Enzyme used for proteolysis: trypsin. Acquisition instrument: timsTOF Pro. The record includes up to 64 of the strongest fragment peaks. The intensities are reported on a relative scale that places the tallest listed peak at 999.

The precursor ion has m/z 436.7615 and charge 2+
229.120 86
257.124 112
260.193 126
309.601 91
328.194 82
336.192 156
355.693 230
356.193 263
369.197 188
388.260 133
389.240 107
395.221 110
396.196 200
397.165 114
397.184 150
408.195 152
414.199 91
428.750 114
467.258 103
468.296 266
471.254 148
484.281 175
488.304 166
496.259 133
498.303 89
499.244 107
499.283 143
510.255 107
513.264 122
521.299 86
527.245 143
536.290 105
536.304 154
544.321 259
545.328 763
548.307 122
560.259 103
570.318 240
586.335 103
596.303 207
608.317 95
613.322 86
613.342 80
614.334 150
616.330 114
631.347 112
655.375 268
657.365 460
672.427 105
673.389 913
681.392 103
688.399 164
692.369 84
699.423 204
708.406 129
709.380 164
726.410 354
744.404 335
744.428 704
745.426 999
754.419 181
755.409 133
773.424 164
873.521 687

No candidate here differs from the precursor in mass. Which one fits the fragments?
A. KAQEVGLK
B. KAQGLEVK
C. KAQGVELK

C, i.e. KAQGVELK.

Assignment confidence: very high, 99%
Annotation: {"y2": 260.193, "y3": 389.240, "y4": 488.304, "y5": 545.328, "y6": 673.389, "y7": 744.428, "b3": 328.194, "b5": 484.281, "b6": 613.322, "b7": 726.410, "y6-H2O": 655.375, "b5-NH3": 467.258, "b6-NH3": 596.303, "b7-H2O": 708.406, "b7-NH3": 709.380, "internal AQG": 257.124, "internal AQGV": 356.193, "internal QGVE": 414.199}